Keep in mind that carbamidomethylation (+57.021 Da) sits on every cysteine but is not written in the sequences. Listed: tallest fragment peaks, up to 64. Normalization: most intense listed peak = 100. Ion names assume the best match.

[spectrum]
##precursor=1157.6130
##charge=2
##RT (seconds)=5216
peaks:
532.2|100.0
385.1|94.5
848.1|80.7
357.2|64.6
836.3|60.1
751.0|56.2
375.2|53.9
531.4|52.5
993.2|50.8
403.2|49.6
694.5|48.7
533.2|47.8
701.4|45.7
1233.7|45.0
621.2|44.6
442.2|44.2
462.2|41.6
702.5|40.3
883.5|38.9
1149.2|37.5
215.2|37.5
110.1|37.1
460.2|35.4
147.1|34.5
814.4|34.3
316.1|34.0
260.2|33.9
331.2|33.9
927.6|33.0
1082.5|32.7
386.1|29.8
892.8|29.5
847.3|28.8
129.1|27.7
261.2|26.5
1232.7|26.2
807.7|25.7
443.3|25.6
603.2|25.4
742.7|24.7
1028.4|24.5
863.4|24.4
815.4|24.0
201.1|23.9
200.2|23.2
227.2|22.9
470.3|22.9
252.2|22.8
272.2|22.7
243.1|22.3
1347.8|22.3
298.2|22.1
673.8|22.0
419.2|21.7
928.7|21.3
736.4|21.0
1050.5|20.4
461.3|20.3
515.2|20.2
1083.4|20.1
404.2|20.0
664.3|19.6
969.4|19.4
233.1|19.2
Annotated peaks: 147.1 is y1 +K; 260.2 is y2 +L; 331.2 is y3 +A; 460.2 is y4 +E; 531.4 is y5 +A; 701.4 is y7 +GI; 814.4 is y8 +I; 927.6 is y9 +L; 1232.7 is y12 +PAH; 673.8 is y13²⁺ +N; 316.1 is b3 +[+42.0106]-DSA; 403.2 is b4 +S; 621.2 is b6 +FA; 1082.5 is b10; 694.5 is b13²⁺ +PAH; 751.0 is b14²⁺ +L; 129.1 is y1-H2O; 243.1 is y2-NH3; 298.2 is b3-H2O; 385.1 is b4-H2O; 532.2 is b5-H2O; 603.2 is b6-H2O; 110.1 is imm(H); 386.1 is b4-H2O M+1; 533.2 is b5-H2O M+1; 928.7 is y9 M+1; 1083.4 is b10 M+1
First choice: [+42.0106]-DSASFAPLHNPAHLIGIAEALK
Confidence: 65%

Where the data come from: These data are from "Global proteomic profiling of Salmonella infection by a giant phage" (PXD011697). This sample is of Salmonella phage SPN3US origin. The digestion used trypsin. Measured on Orbitrap Fusion Lumos. Fragment masses are of low resolution, good to about 0.5 m/z.